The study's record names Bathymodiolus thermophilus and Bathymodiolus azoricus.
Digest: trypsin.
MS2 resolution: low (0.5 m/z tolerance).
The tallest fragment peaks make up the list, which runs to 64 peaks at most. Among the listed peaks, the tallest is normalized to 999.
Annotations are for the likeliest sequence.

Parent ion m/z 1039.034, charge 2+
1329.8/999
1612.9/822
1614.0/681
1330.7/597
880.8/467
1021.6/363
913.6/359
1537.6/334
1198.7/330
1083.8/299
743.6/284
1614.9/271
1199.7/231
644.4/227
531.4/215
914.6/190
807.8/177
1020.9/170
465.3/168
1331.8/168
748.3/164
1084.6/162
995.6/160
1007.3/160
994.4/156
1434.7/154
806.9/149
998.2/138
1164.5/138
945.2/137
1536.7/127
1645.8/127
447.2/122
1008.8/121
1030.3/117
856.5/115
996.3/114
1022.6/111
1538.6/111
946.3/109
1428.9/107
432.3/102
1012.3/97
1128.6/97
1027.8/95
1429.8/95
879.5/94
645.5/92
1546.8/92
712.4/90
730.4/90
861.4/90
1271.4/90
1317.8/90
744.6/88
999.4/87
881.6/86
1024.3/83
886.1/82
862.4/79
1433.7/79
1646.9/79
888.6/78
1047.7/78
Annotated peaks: y4 432.3, y5 531.4, y6 644.4, y7 743.6, y8 856.5, y9 913.6, y11 1083.8, y12 1198.7, y13 1329.8, y14 1428.9, y16 1612.9, y17 2+ 880.8, y18 2+ 945.2, y19 2+ 995.6, b4 465.3, b7 748.3, b8 879.5, b9 994.4, b11 1164.5, b14 1433.7, b15 1546.8, b16 1645.8, b4-H2O 447.2, b7-H2O 730.4, b8-H2O 861.4, precursor-H2O 2+ 1030.3, y6 isotope 645.5, y7 isotope 744.6, y9 isotope 914.6, y11 isotope 1084.6, y12 isotope 1199.7, y13 isotope 1330.7, y14 isotope 1429.8, y16 isotope 1614.0, b16 isotope 1646.9
Candidate: STEM[Oxidation]PSVMN[Deamidated]GLGIVIVSTPK
Estimated confidence: 98%
Calculated mass: 2076.0483 Da
Matched intensity: 68%
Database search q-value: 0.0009
Order not fixed by the main ion series: P5-S6, G10-L11, S17-K20